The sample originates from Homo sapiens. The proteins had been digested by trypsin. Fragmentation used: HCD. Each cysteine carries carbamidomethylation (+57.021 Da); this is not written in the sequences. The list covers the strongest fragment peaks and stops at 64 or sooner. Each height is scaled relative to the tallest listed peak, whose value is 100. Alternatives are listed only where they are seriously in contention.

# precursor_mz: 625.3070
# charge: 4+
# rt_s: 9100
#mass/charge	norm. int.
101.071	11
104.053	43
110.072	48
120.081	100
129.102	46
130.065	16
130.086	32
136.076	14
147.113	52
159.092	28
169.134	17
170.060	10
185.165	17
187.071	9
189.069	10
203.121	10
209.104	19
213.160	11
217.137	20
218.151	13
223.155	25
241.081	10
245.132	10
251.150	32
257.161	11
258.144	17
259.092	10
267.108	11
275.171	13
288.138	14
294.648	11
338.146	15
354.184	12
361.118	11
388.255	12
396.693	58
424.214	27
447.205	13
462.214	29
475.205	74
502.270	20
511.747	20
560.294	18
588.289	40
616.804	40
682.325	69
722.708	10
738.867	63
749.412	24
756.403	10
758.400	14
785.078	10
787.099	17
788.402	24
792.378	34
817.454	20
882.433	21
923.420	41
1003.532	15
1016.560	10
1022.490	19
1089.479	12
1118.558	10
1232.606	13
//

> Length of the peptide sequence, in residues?
The peptide is 21 residues long.

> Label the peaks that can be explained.
147.113: y1 | 275.171: y2 | 388.255: y3 | 817.454: y7 | 1003.532: y8 | 502.270: y8^2 | 1118.558: y9 | 1232.606: y10 | 616.804: y10^2 | 682.325: y11^2 | 738.867: y12^2 | 788.402: y13^2 | 882.433: y15^2 | 209.104: b2 | 338.146: b3 | 475.205: b4 | 588.289: b5 | 294.648: b5^2 | 792.378: b7 | 396.693: b7^2 | 923.420: b8 | 462.214: b8^2 | 1022.490: b9 | 511.747: b9^2 | 129.102: y1-H2O | 130.086: y1-NH3 | 257.161: y2-H2O | 258.144: y2-NH3 | 560.294: a5 | 185.165: VL-CO internal | 189.069: GM internal | 213.160: VL internal | 217.137: LM-CO internal | 223.155: HI-CO internal | 245.132: LM internal | 251.150: HI internal | 267.108: HE internal | 288.138: GMV internal | 361.118: MND internal | 101.071: immonium Q | 104.053: immonium M | 110.072: immonium H | 120.081: immonium F | 159.092: immonium W

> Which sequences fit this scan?
AHEHIFGMVLMNDWSARDIQK - almost certain, 99%

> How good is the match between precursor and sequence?
Compared with the calculated m/z (625.3071), the error amounts to -0.2 ppm.

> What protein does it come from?
Fumarylacetoacetase (FAH, P16930), residues 221 to 241.